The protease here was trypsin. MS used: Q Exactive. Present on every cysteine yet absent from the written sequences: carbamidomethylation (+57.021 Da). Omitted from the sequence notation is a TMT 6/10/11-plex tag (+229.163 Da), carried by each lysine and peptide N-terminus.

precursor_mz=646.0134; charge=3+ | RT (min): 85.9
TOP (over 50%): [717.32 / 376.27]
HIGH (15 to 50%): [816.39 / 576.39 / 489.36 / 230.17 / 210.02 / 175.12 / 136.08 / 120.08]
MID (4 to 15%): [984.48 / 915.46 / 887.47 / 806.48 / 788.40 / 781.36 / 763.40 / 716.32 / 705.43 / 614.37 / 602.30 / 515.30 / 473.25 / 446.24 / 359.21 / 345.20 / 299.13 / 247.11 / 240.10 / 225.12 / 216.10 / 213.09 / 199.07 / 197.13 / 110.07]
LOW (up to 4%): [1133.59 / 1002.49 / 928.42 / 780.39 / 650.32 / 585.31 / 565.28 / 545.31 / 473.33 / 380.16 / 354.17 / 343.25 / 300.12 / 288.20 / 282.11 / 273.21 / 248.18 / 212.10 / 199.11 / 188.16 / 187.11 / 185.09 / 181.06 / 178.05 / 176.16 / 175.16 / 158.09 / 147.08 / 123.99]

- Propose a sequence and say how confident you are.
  {"DQEDVVSQTESLK": "99%"}

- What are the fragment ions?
  376.27 [y1], 489.36 [y2], 576.39 [y3], 705.43 [y4], 806.48 [y5], 345.20 [b1], 473.25 [b2], 602.30 [b3], 717.32 [b4], 816.39 [b5], 915.46 [b6], 1002.49 [b7], 984.48 [b7-H2O], 788.40 [a5], 887.47 [a6], 187.11 [int. VS], 216.10 [int. SQ], 230.17 [whole tag]

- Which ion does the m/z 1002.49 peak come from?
  The ion b7 accounts for m/z 1002.49: the first 7 residues (DQEDVVS), charge 1+.

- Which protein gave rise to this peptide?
  Msx2-interacting protein (SPEN, Q96T58), residues 3584 to 3596.